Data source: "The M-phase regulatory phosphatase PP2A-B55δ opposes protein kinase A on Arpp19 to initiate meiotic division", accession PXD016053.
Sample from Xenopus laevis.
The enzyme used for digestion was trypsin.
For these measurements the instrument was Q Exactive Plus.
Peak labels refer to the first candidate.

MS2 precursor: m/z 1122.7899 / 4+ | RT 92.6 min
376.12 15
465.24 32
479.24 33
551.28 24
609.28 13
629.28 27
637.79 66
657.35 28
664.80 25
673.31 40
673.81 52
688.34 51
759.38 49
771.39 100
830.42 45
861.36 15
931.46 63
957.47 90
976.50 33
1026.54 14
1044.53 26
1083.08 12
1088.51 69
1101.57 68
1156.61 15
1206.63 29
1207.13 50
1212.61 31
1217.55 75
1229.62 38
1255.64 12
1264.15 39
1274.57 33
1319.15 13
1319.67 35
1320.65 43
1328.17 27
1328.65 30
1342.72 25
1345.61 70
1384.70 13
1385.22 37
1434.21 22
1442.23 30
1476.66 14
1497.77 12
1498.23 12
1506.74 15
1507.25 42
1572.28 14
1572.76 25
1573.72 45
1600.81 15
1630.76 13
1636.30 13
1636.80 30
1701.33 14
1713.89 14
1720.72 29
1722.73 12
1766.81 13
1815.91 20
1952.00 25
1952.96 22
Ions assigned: internal MED at 376.12 | b_8++ at 479.24 | y_4 at 551.28 | b_10++ at 609.28 | b_11-NH3++ at 629.28 | b_11++ at 637.79 | b_6 at 657.35 | b_12-NH3++ at 664.80 | b_12++ at 673.31 | b_12++ isotope at 673.81 | y_5 at 688.34 | y_6 at 759.38 | b_7 at 771.39 | y_7 at 830.42 | y_8 at 931.46 | b_8 at 957.47 | y_17++ at 976.50 | y_9-H2O at 1026.54 | y_9 at 1044.53 | b_9 at 1088.51 | y_10 at 1101.57 | y_21++ at 1206.63 | y_21++ isotope at 1207.13 | y_11-NH3 at 1212.61 | b_10 at 1217.55 | y_11 at 1229.62 | y_22-NH3++ at 1255.64 | y_22++ at 1264.15 | b_11 at 1274.57 | y_23-H2O++ at 1319.15 | y_23-NH3++ at 1319.67 | y_23++ at 1328.17 | y_12 at 1342.72 | b_12 at 1345.61 | y_24++ at 1384.70 | y_25++ at 1442.23 | b_13 at 1476.66 | y_26-H2O++ at 1497.77 | y_26-NH3++ at 1498.23 | y_26++ at 1506.74 | y_26++ isotope at 1507.25 | y_27++ at 1572.28 | b_27++ at 1573.72 | y_14 at 1600.81 | y_29++ at 1636.30 | y_29++ isotope at 1636.80 | y_15 at 1713.89 | b_15 at 1720.72 | y_17 at 1952.00
Likeliest peptide: RAAPFNNWMEGAMEDLQDTFIVHTIEEIQGLTAAHEQFK 0.99
Modified residues: none; Formula: C199H299N53O62S2; Precursor mass error: -0.2 ppm; Matched intensity: 84%; Backbone bonds with an ion: 25 of 38; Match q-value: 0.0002; Precursor neutral mass: 4487.130 Da; Stretches of unproven order: R1-N6, T19-V22, H23-T24, E36-K39